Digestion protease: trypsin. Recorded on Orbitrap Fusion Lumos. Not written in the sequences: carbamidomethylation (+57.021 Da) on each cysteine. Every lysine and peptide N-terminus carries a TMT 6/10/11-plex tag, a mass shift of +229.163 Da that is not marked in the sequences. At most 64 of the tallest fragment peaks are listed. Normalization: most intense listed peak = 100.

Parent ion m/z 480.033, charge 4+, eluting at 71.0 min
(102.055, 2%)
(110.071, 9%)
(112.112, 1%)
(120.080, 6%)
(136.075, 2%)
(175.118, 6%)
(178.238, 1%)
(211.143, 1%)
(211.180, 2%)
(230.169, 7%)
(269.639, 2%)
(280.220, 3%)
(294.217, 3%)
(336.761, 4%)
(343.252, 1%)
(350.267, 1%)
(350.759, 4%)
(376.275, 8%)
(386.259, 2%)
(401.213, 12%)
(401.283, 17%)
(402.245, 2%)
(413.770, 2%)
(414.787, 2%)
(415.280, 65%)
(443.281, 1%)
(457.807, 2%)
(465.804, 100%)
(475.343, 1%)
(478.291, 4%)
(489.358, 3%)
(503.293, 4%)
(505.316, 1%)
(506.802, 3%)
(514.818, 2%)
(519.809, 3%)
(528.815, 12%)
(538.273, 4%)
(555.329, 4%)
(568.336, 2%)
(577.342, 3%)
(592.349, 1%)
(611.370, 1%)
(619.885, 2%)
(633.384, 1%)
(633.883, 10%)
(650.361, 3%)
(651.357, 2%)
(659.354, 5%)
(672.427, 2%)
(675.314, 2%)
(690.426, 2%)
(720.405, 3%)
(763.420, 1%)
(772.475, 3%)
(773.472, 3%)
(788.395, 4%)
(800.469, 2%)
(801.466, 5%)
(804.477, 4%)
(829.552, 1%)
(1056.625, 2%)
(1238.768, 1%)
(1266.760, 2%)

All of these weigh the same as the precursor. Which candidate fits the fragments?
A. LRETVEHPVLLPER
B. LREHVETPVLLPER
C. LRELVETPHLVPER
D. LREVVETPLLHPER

Choice D, LREVVETPLLHPER. Totals of matched b and y ions: 3 for A, 3 for B, 3 for C and 14 for D.

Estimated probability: 99%
Explained peaks: 102.06 (immonium E) | 110.07 (immonium H) | 175.12 (y(1)) | 230.17 (cleaved tag) | 269.64 (y(4)^2) | 343.25 (b(1)) | 401.21 (y(3)) | 413.77 (b(5)^2) | 478.29 (b(6)^2) | 519.81 (b(7)-H2O^2) | 528.82 (b(7)^2) | 538.27 (y(4)) | 568.34 (b(8)-H2O^2) | 577.34 (b(8)^2) | 611.37 (b(3)-NH3) | 633.88 (b(9)^2) | 651.36 (y(5)) | 690.43 (b(10)^2) | 1056.63 (b(7)) | 1238.77 (a(9)) | 1266.76 (b(9))